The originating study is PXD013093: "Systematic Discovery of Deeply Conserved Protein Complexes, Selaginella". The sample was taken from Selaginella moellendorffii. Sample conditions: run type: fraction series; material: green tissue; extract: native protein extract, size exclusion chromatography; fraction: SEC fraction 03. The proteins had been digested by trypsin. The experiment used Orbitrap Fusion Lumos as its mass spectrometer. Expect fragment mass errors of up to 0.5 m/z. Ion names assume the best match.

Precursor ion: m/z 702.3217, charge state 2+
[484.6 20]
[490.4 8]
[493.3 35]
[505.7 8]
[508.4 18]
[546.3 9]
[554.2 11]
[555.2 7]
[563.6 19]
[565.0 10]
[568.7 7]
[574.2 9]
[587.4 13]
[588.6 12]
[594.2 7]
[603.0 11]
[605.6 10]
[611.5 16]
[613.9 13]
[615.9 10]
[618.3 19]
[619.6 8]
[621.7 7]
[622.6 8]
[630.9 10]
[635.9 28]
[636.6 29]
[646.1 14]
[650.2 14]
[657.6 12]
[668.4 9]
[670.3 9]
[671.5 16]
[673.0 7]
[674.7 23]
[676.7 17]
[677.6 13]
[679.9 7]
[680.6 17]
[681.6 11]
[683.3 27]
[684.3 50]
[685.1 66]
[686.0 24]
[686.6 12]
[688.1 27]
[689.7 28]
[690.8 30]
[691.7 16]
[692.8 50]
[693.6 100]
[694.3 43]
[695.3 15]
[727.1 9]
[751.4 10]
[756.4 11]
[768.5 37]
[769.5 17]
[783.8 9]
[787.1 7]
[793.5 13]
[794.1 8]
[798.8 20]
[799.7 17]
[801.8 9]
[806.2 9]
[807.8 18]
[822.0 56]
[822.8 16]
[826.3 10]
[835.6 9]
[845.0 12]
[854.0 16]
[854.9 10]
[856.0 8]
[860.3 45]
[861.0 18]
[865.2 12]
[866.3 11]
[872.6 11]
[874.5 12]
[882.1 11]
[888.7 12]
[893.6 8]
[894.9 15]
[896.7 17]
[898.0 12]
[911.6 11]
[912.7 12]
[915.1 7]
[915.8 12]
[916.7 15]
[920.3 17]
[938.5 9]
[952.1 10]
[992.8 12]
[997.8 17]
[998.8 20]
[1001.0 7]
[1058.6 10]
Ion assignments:
- y4+, 493.3
- y6+, 768.5
- y7+, 896.7
- b4+, 508.4
- b7+, 911.6
- b8+, 1058.6
- b4-H2O+, 490.4
- prec-H2O++, 693.6
- y6+ isotope, 769.5
Best hit: DYQTQFQFGNR (99%)
Calculated mass: 1402.6266 Da; Bond coverage: 4 of 10; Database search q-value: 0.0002; Residues whose order the peaks leave open: D1-T4, F6-Q7, G9-R11